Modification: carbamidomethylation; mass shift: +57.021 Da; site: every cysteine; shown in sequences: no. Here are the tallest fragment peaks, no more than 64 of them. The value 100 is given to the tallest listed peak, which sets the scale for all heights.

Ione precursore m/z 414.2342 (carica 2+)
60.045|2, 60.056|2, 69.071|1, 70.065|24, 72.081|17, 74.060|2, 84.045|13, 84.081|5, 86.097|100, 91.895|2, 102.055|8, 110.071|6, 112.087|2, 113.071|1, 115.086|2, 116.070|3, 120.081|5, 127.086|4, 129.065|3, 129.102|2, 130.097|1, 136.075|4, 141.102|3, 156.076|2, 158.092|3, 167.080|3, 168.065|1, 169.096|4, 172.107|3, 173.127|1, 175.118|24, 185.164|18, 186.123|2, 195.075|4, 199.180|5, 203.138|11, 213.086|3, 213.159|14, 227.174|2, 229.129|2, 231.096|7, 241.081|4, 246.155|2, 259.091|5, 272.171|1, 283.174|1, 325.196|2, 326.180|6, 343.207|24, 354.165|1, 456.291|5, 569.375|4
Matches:
  EELLPAR: 99%
Chemical formula: C36H62N10O12
Calculated monoisotopic mass: 826.4549 Da
Precursor mass error: -1.2 ppm
Cleavages seen: 5 of 6
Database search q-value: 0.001
Stretches of unproven order: none
Marked peaks: imm. P 70.065, imm. E-H2O 84.045, imm. L/I 86.097, a1 102.055, imm. R-NH3 112.087, int PA-CO 141.102, y1-NH3 158.092, int PA 169.096, y1 175.118, int LL-CO 199.180, int LL 227.174, y2-NH3 229.129, a2 231.096, b2-H2O 241.081, y2 246.155, b2 259.091, y3-H2O 325.196, y3-NH3 326.180, y3 343.207, b3-H2O 354.165, y4 456.291, y5 569.375

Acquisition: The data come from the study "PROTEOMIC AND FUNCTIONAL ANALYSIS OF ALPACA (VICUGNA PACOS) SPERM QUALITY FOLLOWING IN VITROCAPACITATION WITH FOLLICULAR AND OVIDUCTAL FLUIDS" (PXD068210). The sample was prepared from Vicugna pacos. Conditions of this sample: material: follicular fluid; time: preovulatory (7-9 mm follicles). The proteins underwent trypsin digestion. The fragmentation method was HCD, and the measurements were made on Q Exactive.